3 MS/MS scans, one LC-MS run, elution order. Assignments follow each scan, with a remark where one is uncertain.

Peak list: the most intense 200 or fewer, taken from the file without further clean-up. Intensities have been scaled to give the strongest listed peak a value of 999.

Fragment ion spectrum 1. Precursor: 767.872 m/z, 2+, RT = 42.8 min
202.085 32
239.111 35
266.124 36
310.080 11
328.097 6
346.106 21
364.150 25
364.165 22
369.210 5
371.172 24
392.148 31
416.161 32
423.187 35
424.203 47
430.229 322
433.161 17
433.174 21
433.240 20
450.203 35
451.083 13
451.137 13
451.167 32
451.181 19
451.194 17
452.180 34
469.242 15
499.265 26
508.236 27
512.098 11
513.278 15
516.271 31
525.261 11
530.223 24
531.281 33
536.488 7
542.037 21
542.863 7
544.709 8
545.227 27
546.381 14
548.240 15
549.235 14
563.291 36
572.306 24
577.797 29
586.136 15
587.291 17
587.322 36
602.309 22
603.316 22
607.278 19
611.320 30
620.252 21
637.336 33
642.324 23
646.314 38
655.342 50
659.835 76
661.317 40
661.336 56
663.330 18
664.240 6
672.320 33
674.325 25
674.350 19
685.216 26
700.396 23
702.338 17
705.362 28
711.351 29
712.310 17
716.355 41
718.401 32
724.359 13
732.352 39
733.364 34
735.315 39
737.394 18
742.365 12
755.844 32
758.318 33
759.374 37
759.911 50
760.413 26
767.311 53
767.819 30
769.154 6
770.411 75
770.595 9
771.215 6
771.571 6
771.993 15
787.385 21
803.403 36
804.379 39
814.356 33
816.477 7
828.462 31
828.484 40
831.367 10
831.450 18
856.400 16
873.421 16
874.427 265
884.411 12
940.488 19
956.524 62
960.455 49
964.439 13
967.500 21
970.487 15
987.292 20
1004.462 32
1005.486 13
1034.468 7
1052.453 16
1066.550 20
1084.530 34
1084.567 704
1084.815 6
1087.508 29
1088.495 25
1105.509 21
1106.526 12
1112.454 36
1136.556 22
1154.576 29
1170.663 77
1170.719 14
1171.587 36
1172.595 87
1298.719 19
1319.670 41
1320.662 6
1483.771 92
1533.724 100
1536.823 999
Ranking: {"SEFSPLASNATPEGK": 0.99}
Fragment matches:
b3: 364.150
int. SPLA: 369.210
a4: 423.187
y4: 430.229
b4-H2O: 433.174
b4: 451.181
b5-H2O: 530.223
y5: 531.281
b5: 548.240
y12-NH3++: 577.797
y6: 602.309
y13++: 659.835
b6: 661.317
y7: 716.355
y14++: 724.359
b7: 732.352
y8: 803.403
y9-H2O: 856.400
y9: 874.427
y10-NH3: 970.487
b10: 1004.462
y11-H2O: 1066.550
y11: 1084.567
b11-H2O: 1087.508
b11-NH3: 1088.495
b11: 1105.509
y12-NH3: 1154.576
y12: 1171.587

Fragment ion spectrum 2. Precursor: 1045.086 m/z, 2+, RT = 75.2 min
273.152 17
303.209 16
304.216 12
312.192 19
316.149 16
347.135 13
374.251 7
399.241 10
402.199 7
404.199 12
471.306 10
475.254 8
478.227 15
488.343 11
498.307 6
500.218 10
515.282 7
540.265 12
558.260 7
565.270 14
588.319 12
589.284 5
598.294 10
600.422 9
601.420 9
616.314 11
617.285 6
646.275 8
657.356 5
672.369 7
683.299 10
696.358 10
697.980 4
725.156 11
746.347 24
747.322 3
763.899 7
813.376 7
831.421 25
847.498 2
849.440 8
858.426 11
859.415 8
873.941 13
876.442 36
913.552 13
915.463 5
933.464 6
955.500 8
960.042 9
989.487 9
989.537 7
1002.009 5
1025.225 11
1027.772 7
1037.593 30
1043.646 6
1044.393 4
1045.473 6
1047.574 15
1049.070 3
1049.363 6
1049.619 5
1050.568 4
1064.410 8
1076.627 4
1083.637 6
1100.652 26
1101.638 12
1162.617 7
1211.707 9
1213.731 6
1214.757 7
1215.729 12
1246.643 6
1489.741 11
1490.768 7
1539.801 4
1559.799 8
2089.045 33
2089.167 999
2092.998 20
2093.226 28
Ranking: {"GLYNSVELLGNTEVILAKR": 0.60}
Fragment matches:
y2: 303.209
y3: 374.251
y5: 600.422
b6-H2O: 616.314
b6-NH3: 617.285
b7-NH3: 746.347
b8-H2O: 858.426
b8-NH3: 859.415
b8: 876.442
y17++: 960.042
b9: 989.537
y10-NH3: 1083.637
y10: 1100.652
y11: 1213.731
b14: 1489.741
p: 2089.167

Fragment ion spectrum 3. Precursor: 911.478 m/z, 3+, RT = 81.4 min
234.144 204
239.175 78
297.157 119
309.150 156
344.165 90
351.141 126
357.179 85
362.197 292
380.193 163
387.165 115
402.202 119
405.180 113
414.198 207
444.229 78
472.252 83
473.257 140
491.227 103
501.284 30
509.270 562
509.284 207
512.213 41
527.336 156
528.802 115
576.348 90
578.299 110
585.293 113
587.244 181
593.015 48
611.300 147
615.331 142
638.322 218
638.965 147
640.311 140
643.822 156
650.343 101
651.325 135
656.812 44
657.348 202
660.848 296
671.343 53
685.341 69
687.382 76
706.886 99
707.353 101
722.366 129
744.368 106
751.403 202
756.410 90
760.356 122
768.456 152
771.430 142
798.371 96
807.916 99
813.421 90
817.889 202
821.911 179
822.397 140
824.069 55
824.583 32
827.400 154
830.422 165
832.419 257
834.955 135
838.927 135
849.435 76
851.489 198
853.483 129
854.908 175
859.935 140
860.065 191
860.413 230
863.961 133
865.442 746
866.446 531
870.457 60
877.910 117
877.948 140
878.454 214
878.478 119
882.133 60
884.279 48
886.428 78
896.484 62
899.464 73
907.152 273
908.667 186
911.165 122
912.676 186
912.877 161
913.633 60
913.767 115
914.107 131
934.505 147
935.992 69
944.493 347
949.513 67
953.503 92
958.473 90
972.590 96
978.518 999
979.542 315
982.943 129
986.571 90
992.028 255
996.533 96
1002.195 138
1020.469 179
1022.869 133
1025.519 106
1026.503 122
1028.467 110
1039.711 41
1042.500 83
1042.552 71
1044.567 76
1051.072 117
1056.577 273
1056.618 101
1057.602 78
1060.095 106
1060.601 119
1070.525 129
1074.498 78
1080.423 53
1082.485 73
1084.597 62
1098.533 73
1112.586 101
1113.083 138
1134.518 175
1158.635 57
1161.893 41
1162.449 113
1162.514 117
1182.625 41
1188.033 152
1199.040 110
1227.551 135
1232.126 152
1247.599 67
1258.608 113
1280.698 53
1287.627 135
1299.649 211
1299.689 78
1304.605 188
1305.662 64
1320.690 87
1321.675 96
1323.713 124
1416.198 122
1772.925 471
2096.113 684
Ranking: {"KVWSNSGAIIQDLGDGILNLEFQSK": 0.99}
Fragment matches:
y2: 234.144
int. IQD: 357.179
y3: 362.197
b7++: 380.193
int. EFQ-H2O: 387.165
int. EFQ: 405.180
int. QDLG: 414.198
b9++: 472.252
b4: 501.284
y4: 509.270
b10++: 528.802
b5: 615.331
y5: 638.322
b12++: 650.343
y12++: 660.848
b6-NH3: 685.341
b13++: 706.886
y6: 751.403
b8: 830.422
y15++: 838.927
y7: 865.442
y7 iso1: 866.446
b17++: 877.948
b17++ iso1: 878.454
b18++: 934.505
y8: 978.518
b10: 1056.577
b21++: 1112.586
b21++ iso1: 1113.083
b12: 1299.649
y12: 1320.690
y16-NH3: 1772.925

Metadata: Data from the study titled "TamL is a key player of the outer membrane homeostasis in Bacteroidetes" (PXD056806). The sample was sourced from Flavobacterium johnsoniae. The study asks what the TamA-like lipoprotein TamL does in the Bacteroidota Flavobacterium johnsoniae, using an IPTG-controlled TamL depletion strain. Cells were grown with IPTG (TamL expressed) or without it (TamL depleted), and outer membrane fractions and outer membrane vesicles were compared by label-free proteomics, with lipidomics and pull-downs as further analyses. Experimental condition: medium: CYE medium. The protease here was trypsin. MS instrument: timsTOF Pro.